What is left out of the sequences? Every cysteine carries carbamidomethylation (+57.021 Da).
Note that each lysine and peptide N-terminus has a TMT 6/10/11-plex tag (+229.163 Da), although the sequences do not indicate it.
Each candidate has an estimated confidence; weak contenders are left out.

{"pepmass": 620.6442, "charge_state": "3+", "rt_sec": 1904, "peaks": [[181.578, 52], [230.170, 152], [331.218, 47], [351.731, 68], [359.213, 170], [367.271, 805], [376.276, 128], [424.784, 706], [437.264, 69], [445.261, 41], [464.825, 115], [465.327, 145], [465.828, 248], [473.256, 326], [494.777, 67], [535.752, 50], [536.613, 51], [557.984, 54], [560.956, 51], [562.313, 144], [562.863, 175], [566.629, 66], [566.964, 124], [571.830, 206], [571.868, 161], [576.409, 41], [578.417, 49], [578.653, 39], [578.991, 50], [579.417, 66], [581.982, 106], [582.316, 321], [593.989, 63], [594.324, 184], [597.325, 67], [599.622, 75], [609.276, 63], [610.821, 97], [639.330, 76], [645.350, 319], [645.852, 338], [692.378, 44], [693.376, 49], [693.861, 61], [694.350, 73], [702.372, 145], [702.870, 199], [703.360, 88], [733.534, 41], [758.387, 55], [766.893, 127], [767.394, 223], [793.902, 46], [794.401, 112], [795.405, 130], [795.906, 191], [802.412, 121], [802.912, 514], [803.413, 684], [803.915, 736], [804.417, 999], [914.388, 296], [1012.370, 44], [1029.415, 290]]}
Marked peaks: 367.271: y2^2, 424.784: y3^2, 645.852: y7-H3PO4^2 iso1, 473.256: b2, 645.350: y7-H3PO4^2, 914.388: b6-H3PO4, 1029.415: b7-H3PO4, 702.870: y8-H3PO4^2 iso1, 359.213: b1, 230.170: intact tag, 702.372: y8-H3PO4^2, 562.313: y5^2, 376.276: y1, 639.330: b4-H3PO4, 331.218: a1, 1012.370: b6, 445.261: a2, 733.534: y2
Best candidate: ENPS[Phospho]CDDKK 99%
Modified residues: phosphorylation on S4
Formula: C66[13C]12H130N16[15N]3O28PS
Monoisotopic mass: 1858.9105 Da
Precursor error: +0.2 ppm
Explained intensity: 37%
Bonds covered: 6 of 8
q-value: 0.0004
Source protein: Pseudouridylate synthase, putative (PF3D7_0914000, Q8I312)
Organism: Plasmodium falciparum
Measured neutral mass: 1858.911 Da
Order not fixed by the main ion series: P3-S4, C5-D6

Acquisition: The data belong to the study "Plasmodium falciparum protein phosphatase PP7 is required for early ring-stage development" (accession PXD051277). The sample derives from Plasmodium falciparum 3D7. The study examines the role of the calcium-dependent phosphatase PP7 in asexual blood-stage Plasmodium falciparum using a rapamycin-inducible DiCre gene disruption line. Schizonts from vehicle (DMSO) and rapamycin-treated PP7-HA:loxP parasites (five replicates each) were pooled into one TMT10plex set for phosphoproteomics, so each run mixes both conditions. Recorded for this sample: strain: 3D7 DiCre PP7-HA:loxP; material: schizonts (saponin-lysed parasite pellet); medium: RPMI 1640 with Albumax II in human erythrocytes; extract: SMOAC phosphopeptide enrichment, basic reversed-phase fractionation; tmt channels: vehicle (DMSO) vs rapamycin-induced PP7 disruption, 5 each; fraction: fraction 4. Digested with trypsin. Precursors were fragmented using CID; instrument: Orbitrap Eclipse.